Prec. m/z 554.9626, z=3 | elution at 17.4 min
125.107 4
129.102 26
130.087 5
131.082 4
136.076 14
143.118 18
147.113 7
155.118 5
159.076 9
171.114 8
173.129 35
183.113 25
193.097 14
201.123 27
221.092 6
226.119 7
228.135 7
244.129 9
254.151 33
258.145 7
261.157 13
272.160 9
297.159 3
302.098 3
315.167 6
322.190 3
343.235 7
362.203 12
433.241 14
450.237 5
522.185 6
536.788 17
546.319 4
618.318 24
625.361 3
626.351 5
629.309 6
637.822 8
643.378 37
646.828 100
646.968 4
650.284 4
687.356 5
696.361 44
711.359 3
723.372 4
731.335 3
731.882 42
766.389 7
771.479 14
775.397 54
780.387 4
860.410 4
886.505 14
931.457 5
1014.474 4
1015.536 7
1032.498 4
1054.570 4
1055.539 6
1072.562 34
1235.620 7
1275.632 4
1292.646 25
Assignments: 147.113 -> y1+ +K | 261.157 -> y2+ +N | 131.082 -> y2++ | 362.203 -> y3+ +T | 433.241 -> y4+ +A | 546.319 -> y5+ +I | 643.378 -> y6+ +P | 322.190 -> y6++ | 771.479 -> y7+ +K | 886.505 -> y8+ +D | 1015.536 -> y9+ +E | 1072.562 -> y10+ +G | 536.788 -> y10++ | 1235.620 -> y11+ +Y | 618.318 -> y11++ | 1292.646 -> y12+ +G | 646.828 -> y12++ | 696.361 -> y13++ +V | 731.882 -> y14++ +A | 775.397 -> y15++ +S | 201.123 -> b2+ +LS | 272.160 -> b3+ +A | 129.102 -> y1-H2O+ | 130.087 -> y1-NH3+ | 244.129 -> y2-NH3+ | 625.361 -> y6-H2O+ | 626.351 -> y6-NH3+ | 1055.539 -> y10-NH3+ | 1275.632 -> y12-NH3+ | 637.822 -> y12-H2O++ | 687.356 -> y13-H2O++ | 723.372 -> y14-NH3++ | 766.389 -> y15-H2O++ | 183.113 -> b2-H2O+ | 254.151 -> b3-H2O+ | 173.129 -> a2+ | 143.118 -> AV-CO internal | 159.076 -> SA internal | 171.114 -> AV internal | 193.097 -> GY-CO internal | 221.092 -> GY internal | 228.135 -> AVG internal | 258.145 -> SAV internal | 302.098 -> GED internal | 315.167 -> SAVG internal | 136.076 -> immonium Y
Best candidate: LSAVGYGEDKPIATNK, probability 0.99
Chemical formula: C73H119N19O25
Precursor mass error: +2.1 ppm
Backbone bonds with an ion: 15 of 15
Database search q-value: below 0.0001
Protein match: OmpA/MotB domain protein (Celly_1243, F0RGP2)
Residues: 420-435
Organism: Cellulophaga lytica

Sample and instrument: The study's record names Cellulophaga lytica and Pseudosulfitobacter pseudonitzschiae. Sample details: material: cells from agar colonies; medium: RMAR agar (1.2% agar). The digestion used trypsin. Which instrument and fragmentation? Orbitrap Exploris 480 and HCD.